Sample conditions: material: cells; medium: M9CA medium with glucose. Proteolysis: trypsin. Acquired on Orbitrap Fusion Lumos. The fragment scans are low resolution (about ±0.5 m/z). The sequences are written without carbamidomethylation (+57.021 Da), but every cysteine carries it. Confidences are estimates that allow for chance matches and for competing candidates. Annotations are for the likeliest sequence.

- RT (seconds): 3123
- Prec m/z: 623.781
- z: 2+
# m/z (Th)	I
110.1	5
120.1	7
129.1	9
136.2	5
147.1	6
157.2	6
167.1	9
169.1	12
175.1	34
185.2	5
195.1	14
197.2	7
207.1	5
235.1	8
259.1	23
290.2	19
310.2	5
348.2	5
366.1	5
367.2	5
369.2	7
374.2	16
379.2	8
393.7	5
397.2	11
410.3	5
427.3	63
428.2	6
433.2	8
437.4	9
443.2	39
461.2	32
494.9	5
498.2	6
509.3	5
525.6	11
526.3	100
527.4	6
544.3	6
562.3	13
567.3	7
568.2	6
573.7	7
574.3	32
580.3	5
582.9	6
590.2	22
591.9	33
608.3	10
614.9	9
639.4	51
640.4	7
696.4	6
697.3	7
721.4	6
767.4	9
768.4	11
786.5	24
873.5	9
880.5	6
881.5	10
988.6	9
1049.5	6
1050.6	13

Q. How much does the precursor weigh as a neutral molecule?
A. The neutral mass is 1245.547 Da, from (m/z − 1.00728) × 2.

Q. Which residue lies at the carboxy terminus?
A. R, arginine.

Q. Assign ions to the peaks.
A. 175.1 [y1]; 290.2 [y2]; 427.3 [y3]; 526.3 [y4]; 639.4 [y5]; 786.5 [y6]; 393.7 [y6 2+]; 873.5 [y7]; 437.4 [y7 2+]; 988.6 [y8]; 494.9 [y8 2+]; 259.1 [b2]; 374.2 [b3]; 461.2 [b4]; 608.3 [b5]; 721.4 [b6]; 157.2 [y1-H2O]; 410.3 [y3-NH3]; 509.3 [y4-NH3]; 768.4 [y6-H2O]; 443.2 [b4-H2O]; 590.2 [b5-H2O]; 433.2 [a4]; 580.3 [a5]; 614.9 [p-H2O 2+]; 110.1 [imm H]; 120.1 [imm F]; 428.2 [y3 13C]; 527.4 [y4 13C]; 640.4 [y5 13C]

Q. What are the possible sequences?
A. [-17.0265]-QM[+15.9949]DSFIVHDR
Conf.: near certain

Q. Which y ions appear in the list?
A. y1, y2, y3, y4, y5, y6, y7 and y8.

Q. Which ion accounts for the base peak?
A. At m/z 526.3: y4, corresponding to the last 4 residues (VHDR), charge 1+.